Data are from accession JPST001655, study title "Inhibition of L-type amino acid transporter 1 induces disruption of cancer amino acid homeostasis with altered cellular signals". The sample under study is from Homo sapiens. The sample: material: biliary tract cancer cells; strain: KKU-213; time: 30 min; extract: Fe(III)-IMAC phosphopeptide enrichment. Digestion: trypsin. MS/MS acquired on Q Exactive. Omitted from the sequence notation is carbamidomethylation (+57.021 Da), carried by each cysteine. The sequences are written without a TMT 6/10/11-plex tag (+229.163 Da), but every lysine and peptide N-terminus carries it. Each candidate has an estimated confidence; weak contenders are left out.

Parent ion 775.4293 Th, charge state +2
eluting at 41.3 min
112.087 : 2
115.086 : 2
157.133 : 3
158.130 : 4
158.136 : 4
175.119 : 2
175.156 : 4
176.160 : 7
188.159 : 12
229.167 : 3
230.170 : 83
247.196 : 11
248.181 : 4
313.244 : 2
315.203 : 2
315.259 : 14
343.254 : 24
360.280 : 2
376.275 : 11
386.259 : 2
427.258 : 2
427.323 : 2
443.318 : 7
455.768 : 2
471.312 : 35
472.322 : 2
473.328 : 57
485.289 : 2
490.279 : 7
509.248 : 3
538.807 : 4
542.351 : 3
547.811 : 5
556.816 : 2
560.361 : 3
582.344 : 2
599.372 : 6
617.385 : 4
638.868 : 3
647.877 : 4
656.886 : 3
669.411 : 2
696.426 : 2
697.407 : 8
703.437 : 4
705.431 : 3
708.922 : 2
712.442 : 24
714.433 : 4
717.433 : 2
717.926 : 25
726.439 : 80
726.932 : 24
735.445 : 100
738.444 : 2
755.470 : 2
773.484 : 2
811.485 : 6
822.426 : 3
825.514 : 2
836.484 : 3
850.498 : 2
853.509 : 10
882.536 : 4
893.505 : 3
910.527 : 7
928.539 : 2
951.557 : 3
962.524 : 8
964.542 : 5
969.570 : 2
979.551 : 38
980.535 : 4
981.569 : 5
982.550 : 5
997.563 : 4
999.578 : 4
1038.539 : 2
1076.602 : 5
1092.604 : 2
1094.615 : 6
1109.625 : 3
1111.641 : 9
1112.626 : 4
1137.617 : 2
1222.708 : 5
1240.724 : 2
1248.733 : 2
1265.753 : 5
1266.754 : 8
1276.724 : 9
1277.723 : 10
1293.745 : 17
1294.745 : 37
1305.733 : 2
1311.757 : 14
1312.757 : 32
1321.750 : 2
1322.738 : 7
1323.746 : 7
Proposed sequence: LQPERGS[+79.9663]PK (very strong, 99%)
Mods: phosphorylation on S7
Molecular formula: C59[13C]8H115N16[15N]2O21P
Theoretical neutral mass: 1548.8431 Da
Mass error: +0.6 ppm
Bonds covered: 7 of 8
Protein's organism: Homo sapiens
Precursor neutral mass: 1548.844 Da
Order not fixed by the main ion series: P3-E4
Ion assignments: 376.275 = y1; 473.328 = y2; 343.254 = b1; 471.312 = b2; 697.407 = b4; 853.509 = b5; 427.258 = b5++; 910.527 = b6; 455.768 = b6++; 542.351 = y3-H3PO4; 599.372 = y4-H3PO4; 755.470 = y5-H3PO4; 981.569 = y7-H3PO4; 1109.625 = y8-H3PO4; 836.484 = b5-NH3; 893.505 = b6-NH3; 979.551 = b7-H3PO4; 490.279 = b7-H3PO4++; 1076.602 = b8-H3PO4; 538.807 = b8-H3PO4++; 315.259 = a1; 443.318 = a2; 669.411 = a4; 825.514 = a5; 882.536 = a6; 726.439 = precursor-H3PO4++; 112.087 = imm(R-NH3); 230.170 = whole tag